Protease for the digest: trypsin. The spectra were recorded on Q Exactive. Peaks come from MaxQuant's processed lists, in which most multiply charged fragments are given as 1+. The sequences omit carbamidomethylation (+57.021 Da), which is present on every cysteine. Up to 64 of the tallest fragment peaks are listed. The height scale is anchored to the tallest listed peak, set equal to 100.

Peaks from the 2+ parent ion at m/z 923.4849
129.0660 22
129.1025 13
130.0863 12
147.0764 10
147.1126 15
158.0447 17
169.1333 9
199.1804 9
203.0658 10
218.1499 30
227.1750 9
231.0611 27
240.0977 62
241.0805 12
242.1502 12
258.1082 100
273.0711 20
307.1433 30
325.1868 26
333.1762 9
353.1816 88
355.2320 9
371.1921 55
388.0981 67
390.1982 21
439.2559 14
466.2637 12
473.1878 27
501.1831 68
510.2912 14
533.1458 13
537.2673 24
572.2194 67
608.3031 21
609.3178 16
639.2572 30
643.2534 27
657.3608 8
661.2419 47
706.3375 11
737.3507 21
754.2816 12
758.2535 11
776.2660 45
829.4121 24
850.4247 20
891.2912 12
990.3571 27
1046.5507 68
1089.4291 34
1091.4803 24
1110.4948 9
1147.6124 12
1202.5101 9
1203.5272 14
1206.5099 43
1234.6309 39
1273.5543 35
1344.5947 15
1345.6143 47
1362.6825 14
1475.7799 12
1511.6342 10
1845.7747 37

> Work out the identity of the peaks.
147.1126 (y1 +K), 218.1499 (y2 +A), 333.1762 (y3 +N[Deamidated]), 390.1982 (y4 +G), 537.2673 (y5 +F), 608.3031 (y6 +A), 737.3507 (y7 +E), 850.4247 (y8 +L), 1046.5507 (y10 +PV), 1234.6309 (y12 +ST), 1362.6825 (y13 +Q), 1475.7799 (y14 +L), 258.1082 (b2 +EQ), 371.1921 (b3 +L), 129.1025 (y1-H2O), 130.0863 (y1-NH3), 240.0977 (b2-H2O), 241.0805 (b2-NH3), 353.1816 (b3-H2O), 466.2637 (b4-H2O), 355.2320 (internal QLL), 439.2559 (internal PVLE), 510.2912 (internal PVLEA), 657.3608 (internal PVLEAF)

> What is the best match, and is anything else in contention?
1. EQLLQSTPVLEAFGN[Deamidated]AK - near certain

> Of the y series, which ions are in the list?
y1, y2, y3, y4, y5, y6, y7, y8, y10, y12, y13 and y14.

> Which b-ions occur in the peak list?
b2 and b3.

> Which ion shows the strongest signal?
The ion b2 gives the peak at m/z 258.1082; it corresponds to the first 2 residues (EQ), charge 1+.